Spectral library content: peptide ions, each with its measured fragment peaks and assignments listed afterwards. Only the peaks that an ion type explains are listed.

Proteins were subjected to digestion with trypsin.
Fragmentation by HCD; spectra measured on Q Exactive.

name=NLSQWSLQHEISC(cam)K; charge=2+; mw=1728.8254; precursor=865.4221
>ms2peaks
• (200.139,994) a2
• (228.135,999) b2
• (297.156,221) b3-H2O
• (307.143,212) y2
• (315.165,180) b3
• (394.177,473) y3
• (636.297,165) y5
• (751.854,434) y12(2+)
• (773.362,268) y6
• (856.910,278) parent-NH3(2+)
• (901.420,209) y7
• (1014.498,221) y8
• (1101.533,628) y9
• (1223.564,201) b10
• (1287.610,554) y10
• (1502.712,299) y12
//
Certainty: 99%